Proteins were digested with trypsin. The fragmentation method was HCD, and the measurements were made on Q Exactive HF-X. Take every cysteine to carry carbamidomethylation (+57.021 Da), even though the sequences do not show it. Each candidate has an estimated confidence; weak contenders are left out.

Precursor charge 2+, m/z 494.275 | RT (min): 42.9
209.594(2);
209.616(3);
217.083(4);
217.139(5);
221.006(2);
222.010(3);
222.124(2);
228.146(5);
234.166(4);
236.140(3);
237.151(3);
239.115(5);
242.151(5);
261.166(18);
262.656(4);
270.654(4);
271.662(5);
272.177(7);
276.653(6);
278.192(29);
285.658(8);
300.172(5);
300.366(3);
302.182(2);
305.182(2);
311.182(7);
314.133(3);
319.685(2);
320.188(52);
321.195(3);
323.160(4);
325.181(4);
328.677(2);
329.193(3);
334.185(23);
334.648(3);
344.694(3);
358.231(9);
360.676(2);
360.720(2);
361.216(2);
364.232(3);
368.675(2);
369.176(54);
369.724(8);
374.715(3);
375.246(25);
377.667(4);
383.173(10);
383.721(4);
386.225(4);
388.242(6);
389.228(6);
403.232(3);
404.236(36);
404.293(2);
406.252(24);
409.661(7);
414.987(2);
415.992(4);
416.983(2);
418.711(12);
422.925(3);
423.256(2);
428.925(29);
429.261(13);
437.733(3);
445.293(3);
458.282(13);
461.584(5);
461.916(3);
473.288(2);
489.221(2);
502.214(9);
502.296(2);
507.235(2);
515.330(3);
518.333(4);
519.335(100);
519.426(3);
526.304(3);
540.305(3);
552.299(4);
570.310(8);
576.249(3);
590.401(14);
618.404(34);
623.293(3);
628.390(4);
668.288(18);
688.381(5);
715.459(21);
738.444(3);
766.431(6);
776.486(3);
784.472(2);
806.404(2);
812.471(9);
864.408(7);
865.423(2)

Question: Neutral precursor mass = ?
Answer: The neutral mass is 986.535 Da, from (m/z − 1.00728) × 2.

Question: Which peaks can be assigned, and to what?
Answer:
  278.192 y2 +PR[+6.0201]
  375.246 y3 +P
  688.381 y5 +K[+4.0251]T[+79.9663]
  344.694 y5^2
  437.733 y6^2 +W
  300.172 b2 +LW
  261.166 y2-17
  458.282 y4-98
  590.401 y5-98
  776.486 y6-98
  515.330 b4-98
  272.177 a2
  404.293 a3

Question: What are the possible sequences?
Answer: LWK[+4.0251]T[+79.9663]PPR[+6.0201] (prob. 99%)

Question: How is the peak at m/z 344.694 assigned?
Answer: m/z 344.694: y5^2, the last 5 residues (KTPPR), charge 2+.

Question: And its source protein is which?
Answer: Ankyrin repeat and LEM domain-containing protein 2 (ANKLE2, Q86XL3), residues 538 to 544.

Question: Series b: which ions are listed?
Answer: b2.